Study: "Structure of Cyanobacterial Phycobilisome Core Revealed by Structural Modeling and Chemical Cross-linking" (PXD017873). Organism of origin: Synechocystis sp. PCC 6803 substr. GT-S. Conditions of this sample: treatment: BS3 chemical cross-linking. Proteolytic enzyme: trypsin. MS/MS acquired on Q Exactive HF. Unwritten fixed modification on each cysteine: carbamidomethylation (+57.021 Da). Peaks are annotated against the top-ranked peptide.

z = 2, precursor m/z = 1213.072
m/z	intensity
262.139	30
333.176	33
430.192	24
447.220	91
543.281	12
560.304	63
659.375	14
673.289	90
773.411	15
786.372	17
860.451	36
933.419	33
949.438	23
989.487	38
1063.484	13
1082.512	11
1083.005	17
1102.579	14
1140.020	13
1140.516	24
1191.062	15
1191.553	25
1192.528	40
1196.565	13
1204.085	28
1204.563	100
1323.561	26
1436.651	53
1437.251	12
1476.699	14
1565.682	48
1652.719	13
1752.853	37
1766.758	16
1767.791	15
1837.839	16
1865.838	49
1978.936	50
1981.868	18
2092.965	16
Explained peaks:
- 262.14: y_2+
- 333.18: y_3+
- 447.22: y_4+
- 560.30: y_5+
- 659.38: y_6+
- 773.41: y_7+
- 860.45: y_8+
- 989.49: y_9+
- 1102.58: y_10+
- 1476.70: y_13+
- 1752.85: y_15+
- 673.29: b_6+
- 786.37: b_7+
- 949.44: b_8+
- 1063.48: b_9+
- 1192.53: b_10+
- 1323.56: b_11+
- 1436.65: b_12+
- 1565.68: b_13+
- 1652.72: b_14+
- 1766.76: b_15+
- 1865.84: b_16+
- 933.42: b_16++
- 1978.94: b_17+
- 2092.97: b_18+
- 1082.51: b_19++
- 1140.02: b_20++
- 430.19: y_4-NH3+
- 543.28: y_5-NH3+
- 1837.84: a_16+
- 1204.56: precursor-NH3++
- 1083.01: b_19++ 13C
- 1140.52: b_20++ 13C
Proposed sequence: TREGNDLYNEMIESNVINADK
How sure: secure
Not ruled out: n/a
Modifications: none; Chemical formula: C100H161N29O39S; Calculated monoisotopic mass: 2424.1227 Da; Intensity explained: 90%; Protein match: ATP synthase subunit beta (atpD, P26527); Residues: 196-216; Neutral mass: 2424.129 Da